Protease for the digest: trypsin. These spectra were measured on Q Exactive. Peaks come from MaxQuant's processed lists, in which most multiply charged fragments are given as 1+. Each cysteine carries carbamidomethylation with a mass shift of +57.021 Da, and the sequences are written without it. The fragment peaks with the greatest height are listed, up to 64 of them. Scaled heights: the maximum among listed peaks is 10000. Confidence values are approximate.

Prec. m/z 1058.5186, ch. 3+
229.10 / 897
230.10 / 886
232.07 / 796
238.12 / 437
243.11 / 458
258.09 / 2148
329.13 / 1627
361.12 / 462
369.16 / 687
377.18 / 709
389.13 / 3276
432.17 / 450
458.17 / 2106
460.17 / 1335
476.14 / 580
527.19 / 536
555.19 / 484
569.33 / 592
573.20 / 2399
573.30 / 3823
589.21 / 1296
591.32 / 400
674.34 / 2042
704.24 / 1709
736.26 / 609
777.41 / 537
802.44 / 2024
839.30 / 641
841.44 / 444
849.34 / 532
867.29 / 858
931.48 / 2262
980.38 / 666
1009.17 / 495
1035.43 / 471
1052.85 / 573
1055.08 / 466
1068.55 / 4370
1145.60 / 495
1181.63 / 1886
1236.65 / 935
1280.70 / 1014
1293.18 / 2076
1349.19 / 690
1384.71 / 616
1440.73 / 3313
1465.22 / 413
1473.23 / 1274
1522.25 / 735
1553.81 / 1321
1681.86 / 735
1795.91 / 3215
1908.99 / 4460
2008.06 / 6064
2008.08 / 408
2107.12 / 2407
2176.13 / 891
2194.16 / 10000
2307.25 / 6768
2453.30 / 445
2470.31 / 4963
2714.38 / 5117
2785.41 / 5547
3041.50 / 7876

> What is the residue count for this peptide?
It has 27 residues.

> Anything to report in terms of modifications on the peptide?
None.

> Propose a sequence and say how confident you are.
MPCAEDYLSVVLNQLCVLHEKTPVSDR, very high

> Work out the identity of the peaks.
229.10  b2+
230.10  internal PC-CO
232.07  internal CA
243.11  internal NQ
258.09  internal PC
329.13  internal PCA
361.12  internal CAE
377.18  y3+
389.13  b3+
432.17  a4+
458.17  internal PCAE
460.17  b4+
476.14  internal CAED
573.20  internal PCAED
573.30  y5+
589.21  b5+
591.32  y10++
674.34  y6+
704.24  b6+
736.26  internal PCAEDY
777.41  y13++
802.44  y7+
839.30  a7+
841.44  y14++
867.29  b7+
931.48  y8+
980.38  b8+
1052.85  prec-NH3+++
1068.55  y9+
1181.63  y10+
1280.70  y11+
1293.18  y22++
1349.19  y23-NH3++
1440.73  y12+
1473.23  y25++
1553.81  y13+
1681.86  y14+
1795.91  y15+
1908.99  y16+
2008.06  y17+
2107.12  y18+
2176.13  y19-H2O+
2194.16  y19+
2307.25  y20+
2453.30  y21-NH3+
2470.31  y21+
2714.38  y23+
2785.41  y24+

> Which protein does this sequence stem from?
Albumin (ALB, P02768), residues 470 to 496.

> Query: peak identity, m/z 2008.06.
Ion: y17+. m/z: 2008.06. Corresponds to the last 17 residues (VLNQLCVLHEKTPVSDR), charge 1+.

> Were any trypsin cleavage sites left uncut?
The count is 1, after K21.